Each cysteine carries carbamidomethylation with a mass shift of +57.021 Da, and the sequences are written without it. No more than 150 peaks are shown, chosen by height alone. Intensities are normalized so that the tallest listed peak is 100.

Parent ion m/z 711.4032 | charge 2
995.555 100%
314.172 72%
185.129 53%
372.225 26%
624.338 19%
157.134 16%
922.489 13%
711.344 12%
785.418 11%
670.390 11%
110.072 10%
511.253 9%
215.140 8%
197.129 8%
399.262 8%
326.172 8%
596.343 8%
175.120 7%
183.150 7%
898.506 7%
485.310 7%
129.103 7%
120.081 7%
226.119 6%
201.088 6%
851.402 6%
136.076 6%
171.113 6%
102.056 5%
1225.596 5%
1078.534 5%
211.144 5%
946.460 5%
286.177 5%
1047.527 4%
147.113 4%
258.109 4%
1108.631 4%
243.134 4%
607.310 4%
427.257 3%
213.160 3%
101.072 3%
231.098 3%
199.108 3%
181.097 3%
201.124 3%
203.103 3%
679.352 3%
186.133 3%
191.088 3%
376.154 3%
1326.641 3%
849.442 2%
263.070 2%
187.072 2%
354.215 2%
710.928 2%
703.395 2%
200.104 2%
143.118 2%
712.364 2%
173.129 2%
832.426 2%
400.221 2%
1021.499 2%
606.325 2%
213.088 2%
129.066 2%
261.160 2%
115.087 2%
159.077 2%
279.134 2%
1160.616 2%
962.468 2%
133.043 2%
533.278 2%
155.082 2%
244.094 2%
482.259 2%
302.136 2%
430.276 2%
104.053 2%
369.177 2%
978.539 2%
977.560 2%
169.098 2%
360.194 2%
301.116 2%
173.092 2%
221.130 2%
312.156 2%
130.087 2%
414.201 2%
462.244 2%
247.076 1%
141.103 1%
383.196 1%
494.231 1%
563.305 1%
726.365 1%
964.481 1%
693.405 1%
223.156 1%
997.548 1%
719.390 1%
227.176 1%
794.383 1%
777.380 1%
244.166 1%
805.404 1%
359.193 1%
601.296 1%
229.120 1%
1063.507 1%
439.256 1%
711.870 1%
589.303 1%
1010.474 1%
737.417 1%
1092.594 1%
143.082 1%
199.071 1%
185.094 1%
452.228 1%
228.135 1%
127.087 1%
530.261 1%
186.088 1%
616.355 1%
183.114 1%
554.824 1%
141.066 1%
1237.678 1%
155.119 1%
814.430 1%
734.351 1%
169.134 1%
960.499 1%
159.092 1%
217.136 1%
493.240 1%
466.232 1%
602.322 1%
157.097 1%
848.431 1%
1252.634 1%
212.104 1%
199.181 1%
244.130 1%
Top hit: LAEIPLDGQLPQK (prob. 0.99)
Modifications: none
Formula: C64H108N16O20
Error: -0.5 ppm
Intensity explained: 64%
Cleavages seen: 9 of 12
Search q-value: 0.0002
Protein's organism: Streptomyces rimosus
Neutral mass: 1420.792 Da
Order not fixed by the main ion series: L1-A2, G8-Q9, P11-Q12
Peak annotations:
  995.555 y9+
  314.172 b3+
  185.129 b2+
  372.225 y3+
  624.338 int PLDGQL
  157.134 a2+
  785.418 y7+
  670.390 y6+
  511.253 int PLDGQ
  215.140 int EI-CO
  399.262 a4+
  326.172 int PLD
  596.343 y5-NH3+
  183.150 int IP-CO
  898.506 y8+
  485.310 y4+
  129.103 y1-H2O+
  226.119 int PQ
  201.088 int AE
  102.056 immonium E
  211.144 int IP
  286.177 a3+
  147.113 y1+
  1108.631 y10+
  243.134 int EI
  427.257 b4+
  101.072 immonium Q
  201.124 int LD-CO
  186.133 b2+ 13C
  354.215 y3-H2O+
  301.116 int DGQ
  173.092 int AE-CO
  130.087 y1-NH3+
  414.201 int LDGQ
  383.196 int PLDG
  229.120 int LD
  439.256 int IPLD
  186.088 int GQ
  554.824 y10++
  1237.678 y11+

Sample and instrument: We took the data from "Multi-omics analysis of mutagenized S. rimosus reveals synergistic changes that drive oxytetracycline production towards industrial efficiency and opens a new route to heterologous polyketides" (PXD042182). The sample is from Streptomyces rimosus subsp. rimosus. The sample: material: cells. Digestion of the proteins employed trypsin. The measurements were made on Q Exactive HF. Fragments with a clear isotope pattern were recalculated as singly charged ions.